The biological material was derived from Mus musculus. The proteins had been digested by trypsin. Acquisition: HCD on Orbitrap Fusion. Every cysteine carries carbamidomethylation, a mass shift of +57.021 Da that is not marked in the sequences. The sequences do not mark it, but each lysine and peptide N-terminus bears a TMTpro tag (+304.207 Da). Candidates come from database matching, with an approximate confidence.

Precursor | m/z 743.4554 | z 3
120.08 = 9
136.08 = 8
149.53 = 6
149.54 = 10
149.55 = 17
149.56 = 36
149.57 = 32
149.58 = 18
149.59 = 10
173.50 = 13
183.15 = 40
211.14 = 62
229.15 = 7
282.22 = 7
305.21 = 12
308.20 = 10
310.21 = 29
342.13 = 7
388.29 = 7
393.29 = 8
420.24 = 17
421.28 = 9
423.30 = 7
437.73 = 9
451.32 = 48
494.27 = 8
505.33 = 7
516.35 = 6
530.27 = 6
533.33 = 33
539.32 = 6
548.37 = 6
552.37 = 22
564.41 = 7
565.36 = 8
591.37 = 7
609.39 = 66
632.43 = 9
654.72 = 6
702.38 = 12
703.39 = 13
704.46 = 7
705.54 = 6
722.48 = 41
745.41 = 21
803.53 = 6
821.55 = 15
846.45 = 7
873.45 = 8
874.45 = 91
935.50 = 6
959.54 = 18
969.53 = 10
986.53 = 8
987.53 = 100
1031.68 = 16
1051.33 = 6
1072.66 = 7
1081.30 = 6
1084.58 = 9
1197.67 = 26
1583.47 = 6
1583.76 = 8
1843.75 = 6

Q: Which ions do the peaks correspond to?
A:
987.53	b6
874.45	b5
609.39	y3
211.14	int. LP
451.32	y1
722.48	y4
183.15	int. LP-CO
533.33	b2
310.21	int. PLV
1197.67	b8
552.37	y2
745.41	b4
959.54	a6
420.24	b1
1031.68	y7
821.55	y5
305.21	cleaved tag
969.53	b6-H2O
308.20	int. PLP
1084.58	b7
421.28	int. IPLP
704.46	y4-H2O
846.45	a5
342.13	int. PDE
423.30	int. LPLV
505.33	a2
516.35	y7++
803.53	y5-H2O

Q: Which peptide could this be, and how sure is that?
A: DLPDEIPLPLVIGTK - confident, 99%

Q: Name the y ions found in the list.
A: y1, y2, y3, y4, y5 and y7.